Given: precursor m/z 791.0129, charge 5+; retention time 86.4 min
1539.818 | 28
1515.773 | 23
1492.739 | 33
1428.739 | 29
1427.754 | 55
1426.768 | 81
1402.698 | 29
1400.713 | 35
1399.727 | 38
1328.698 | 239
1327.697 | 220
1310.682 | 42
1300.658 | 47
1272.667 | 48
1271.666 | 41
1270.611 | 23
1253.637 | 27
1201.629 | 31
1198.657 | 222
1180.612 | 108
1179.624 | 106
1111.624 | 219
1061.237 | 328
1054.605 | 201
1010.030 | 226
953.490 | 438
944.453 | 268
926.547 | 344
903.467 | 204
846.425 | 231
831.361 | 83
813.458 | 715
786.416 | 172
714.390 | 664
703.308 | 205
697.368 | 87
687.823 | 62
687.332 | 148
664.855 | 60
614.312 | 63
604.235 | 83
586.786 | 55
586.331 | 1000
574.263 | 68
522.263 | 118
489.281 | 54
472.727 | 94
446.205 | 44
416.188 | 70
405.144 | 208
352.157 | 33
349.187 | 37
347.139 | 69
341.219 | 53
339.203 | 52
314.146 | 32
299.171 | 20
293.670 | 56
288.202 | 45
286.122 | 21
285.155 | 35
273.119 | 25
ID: AVNGAENDPFVRPNLPQLLTLAEYHEQEEIFKLR
Confidence: about even, 60%
Lower-ranked matches: another sequence or form [about even, 40%]
Neutral mass: 3950.028 Da
Explained peaks:
- 285.155: b3
- 288.202: y2
- 664.855: y10^2+
- 786.416: y19^3+
- 846.425: b16^2+
- 953.490: y15^2+
- 1010.030: y16^2+
- 1270.611: b12
- 1310.682: y10-H2O
- 1328.698: y10

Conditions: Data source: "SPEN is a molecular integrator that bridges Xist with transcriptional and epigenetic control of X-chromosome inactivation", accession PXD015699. Sampled organism(s): Mus musculus. The proteins underwent trypsin digestion. The measurements used Q Exactive HF-X as the mass spectrometer and HCD for fragmentation.